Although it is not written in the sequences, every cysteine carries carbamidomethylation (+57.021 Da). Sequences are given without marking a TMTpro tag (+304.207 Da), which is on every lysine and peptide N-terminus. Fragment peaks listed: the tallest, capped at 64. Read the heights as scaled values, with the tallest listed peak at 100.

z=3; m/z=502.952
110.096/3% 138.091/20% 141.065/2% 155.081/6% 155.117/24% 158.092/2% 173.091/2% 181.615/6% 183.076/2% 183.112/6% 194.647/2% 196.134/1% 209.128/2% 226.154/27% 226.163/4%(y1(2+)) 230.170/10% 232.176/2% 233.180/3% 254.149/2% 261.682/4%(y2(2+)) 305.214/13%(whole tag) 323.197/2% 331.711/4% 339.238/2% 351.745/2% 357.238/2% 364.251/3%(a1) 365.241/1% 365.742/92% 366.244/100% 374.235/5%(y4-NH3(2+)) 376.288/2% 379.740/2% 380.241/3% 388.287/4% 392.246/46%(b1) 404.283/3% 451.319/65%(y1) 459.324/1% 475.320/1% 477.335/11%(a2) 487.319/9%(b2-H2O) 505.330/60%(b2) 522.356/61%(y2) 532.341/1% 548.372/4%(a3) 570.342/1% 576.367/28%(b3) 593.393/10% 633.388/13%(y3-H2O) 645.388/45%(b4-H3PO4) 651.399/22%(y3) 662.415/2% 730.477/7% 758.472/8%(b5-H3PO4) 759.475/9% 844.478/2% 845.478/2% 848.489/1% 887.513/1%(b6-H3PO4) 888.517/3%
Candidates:
  SLAS(ph)IEAK: near certain, 99%
PTMs: phosphorylation on S4
Molecular formula: C51[13C]14H114N11[15N]4O22P
Calculated mass: 1505.8352 Da
Matched intensity: 51%
Source protein: Protein ITPRID2 (ITPRID2, P28290)
Position in protein: 665-672
Observed mass: 1505.834 Da
Order taken from the database: S4-I5

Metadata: Taxon: Homo sapiens. The sample: strain: RPE1; material: cells; tmt mix: wild type and Cdh1 mutant, barasertib and untreated. Enzyme: trypsin. The fragmentation method was HCD, and the measurements were made on Orbitrap Eclipse.